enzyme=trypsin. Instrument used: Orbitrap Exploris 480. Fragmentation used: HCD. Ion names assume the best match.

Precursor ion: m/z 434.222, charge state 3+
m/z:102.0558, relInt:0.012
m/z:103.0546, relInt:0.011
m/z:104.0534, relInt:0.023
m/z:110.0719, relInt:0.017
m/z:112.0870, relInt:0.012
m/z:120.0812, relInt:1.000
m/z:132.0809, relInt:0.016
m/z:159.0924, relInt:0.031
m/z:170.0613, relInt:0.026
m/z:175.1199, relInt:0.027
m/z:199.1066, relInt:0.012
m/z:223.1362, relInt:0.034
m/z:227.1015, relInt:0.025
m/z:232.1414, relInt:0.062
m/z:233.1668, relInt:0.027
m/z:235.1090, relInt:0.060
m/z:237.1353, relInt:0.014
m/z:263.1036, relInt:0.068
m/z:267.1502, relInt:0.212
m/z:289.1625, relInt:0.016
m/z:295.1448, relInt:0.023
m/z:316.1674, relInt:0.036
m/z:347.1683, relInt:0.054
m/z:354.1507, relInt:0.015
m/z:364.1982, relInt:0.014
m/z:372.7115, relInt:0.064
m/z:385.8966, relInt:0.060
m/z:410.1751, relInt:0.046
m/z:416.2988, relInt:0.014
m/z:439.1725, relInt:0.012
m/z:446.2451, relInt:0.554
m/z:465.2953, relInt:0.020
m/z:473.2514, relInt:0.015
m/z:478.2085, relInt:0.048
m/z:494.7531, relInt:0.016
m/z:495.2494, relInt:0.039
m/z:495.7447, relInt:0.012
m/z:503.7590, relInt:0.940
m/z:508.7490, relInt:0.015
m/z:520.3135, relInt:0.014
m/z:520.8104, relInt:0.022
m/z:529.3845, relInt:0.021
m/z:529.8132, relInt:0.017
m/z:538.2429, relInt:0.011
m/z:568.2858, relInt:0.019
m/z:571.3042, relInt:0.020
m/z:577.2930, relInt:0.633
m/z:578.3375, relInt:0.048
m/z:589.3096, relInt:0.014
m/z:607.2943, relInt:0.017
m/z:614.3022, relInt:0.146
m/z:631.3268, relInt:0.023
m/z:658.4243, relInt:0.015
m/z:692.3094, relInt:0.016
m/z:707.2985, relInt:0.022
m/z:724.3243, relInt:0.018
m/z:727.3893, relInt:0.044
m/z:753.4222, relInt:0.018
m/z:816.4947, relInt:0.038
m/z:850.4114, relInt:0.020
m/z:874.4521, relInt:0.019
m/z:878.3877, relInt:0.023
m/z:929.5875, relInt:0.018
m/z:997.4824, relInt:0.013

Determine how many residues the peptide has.
11 residues long.

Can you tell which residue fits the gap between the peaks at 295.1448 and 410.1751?
The spacing of 115.0303 matches aspartate (D), whose residue mass is 115.0269.

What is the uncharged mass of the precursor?
It is 1299.644 Da, since (m/z − 1.00728) × 3 gives that value.

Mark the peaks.
102.0558 is immonium E; 112.0870 is immonium R-NH3; 120.0812 is immonium F; 175.1199 is y1; 223.1362 is y4++; 232.1414 is y2; 235.1090 is int FD-CO; 263.1036 is int FD; 267.1502 is a2; 289.1625 is y3; 295.1448 is b2; 316.1674 is y6++; 364.1982 is y7-NH3++; 372.7115 is y7++; 410.1751 is b3; 446.2451 is y8++; 494.7531 is y9-H2O++; 495.2494 is y9-NH3++; 503.7590 is y9++; 568.2858 is y10-H2O++; 577.2930 is y10++; 614.3022 is y6-NH3; 631.3268 is y6; 727.3893 is y7-NH3; 874.4521 is y8-NH3

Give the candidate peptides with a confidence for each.
FFDFIGERGGR (high)
Probable co-eluting peptide: WVHWDVMDGR [z=3] - 347.1683 is y3; 478.2085 is y4; 692.3094 is y6; 724.3243 is b5; 878.3877 is y7